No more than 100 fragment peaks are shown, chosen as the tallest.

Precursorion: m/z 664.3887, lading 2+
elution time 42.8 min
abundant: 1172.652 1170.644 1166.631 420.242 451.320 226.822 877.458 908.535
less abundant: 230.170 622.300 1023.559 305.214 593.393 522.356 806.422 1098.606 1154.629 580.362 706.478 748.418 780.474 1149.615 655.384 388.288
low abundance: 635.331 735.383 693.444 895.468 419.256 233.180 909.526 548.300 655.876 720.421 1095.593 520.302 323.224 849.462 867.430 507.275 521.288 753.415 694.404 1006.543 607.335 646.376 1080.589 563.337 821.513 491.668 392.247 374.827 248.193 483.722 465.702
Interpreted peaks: y1 +K[TMTpro] (451.32), y2 +A (522.36), y3 +A (593.39), y4 +I (706.48), y6 +SD (908.54), b1 +[TMTpro]-N[Deamidated] (420.24), b2 +S (507.28), b3 +D (622.30), b4 +I (735.38), b5 +A (806.42), b6 +A (877.46), a1 (392.25), a6 (849.46), prec-H2O++ (655.38), prec-NH3++ (655.88), tag ion (305.21)
Possible peptides:
1) [TMTpro]-N[Deamidated]SDIAAK[TMTpro] (very high)
Modified residues: a TMTpro tag on the N-terminus, deamidation on N1 and a TMTpro tag on K7
Elemental formula: C45[13C]14H100N10[15N]4O19
Intensity explained: 37%
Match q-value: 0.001
Order taken from the database: none

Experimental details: Proteins were cut into peptides with trypsin. Measurements were performed with Orbitrap Fusion Lumos as the instrument.